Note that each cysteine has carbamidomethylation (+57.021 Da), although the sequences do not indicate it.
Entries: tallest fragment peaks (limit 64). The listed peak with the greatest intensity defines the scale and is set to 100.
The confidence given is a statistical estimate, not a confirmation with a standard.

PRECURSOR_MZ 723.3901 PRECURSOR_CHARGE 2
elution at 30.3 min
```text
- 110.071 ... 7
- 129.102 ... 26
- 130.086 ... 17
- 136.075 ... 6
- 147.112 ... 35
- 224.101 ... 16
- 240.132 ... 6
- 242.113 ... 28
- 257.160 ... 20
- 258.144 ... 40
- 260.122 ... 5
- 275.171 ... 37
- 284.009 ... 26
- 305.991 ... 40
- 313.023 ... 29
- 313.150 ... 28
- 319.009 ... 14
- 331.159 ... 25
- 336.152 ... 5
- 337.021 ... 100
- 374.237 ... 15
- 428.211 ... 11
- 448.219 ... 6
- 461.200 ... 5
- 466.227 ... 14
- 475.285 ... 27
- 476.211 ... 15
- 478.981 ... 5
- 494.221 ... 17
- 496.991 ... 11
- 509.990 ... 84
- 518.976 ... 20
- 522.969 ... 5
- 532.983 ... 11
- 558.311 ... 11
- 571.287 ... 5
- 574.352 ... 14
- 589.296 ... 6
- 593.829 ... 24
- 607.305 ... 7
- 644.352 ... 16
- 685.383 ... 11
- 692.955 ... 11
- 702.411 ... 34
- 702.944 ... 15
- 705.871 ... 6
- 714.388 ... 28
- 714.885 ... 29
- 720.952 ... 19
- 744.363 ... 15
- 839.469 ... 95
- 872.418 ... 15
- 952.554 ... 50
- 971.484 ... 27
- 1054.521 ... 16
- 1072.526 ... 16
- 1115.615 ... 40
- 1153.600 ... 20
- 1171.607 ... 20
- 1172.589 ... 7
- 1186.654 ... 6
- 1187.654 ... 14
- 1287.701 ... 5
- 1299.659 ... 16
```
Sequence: GTTAYIHQVTVQK
Match probability: 0.99
PTMs: none
Monoisotopic mass: 1444.7674 Da
Mass error: -1.2 ppm
Matched intensity: 65%
Protein: Zinc finger protein 76 (ZNF76, P36508)
Protein positions: 39-51
Protein's organism: Homo sapiens
Stretches of unproven order: G1-T2
Peak assignments: y1 (147.112) | y2 (275.171) | y3 (374.237) | y4 (475.285) | y5 (574.352) | y6 (702.411) | y7 (839.469) | y8 (952.554) | y9 (1115.615) | y9 2+ (558.311) | y10 (1186.654) | y10 2+ (593.829) | y11 (1287.701) | y11 2+ (644.352) | b3 (260.122) | b4 (331.159) | b5 (494.221) | b6 (607.305) | b7 (744.363) | b8 (872.418) | b9 (971.484) | b10 (1072.526) | b11 (1171.607) | b12 (1299.659) | y1-H2O (129.102) | y1-NH3 (130.086) | y2-H2O (257.160) | y2-NH3 (258.144) | y6-NH3 (685.383) | b3-H2O (242.113) | b4-H2O (313.150) | b5-H2O (476.211) | b6-H2O (589.296) | b10-H2O (1054.521) | b11-H2O (1153.600) | a5 (466.227) | precursor-H2O 2+ (714.388) | int TAY (336.152) | imm H (110.071) | imm Y (136.075) | precursor-H2O 2+ isotope (714.885)

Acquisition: The sample was prepared from Homo sapiens. Note that fragmentation was by HCD.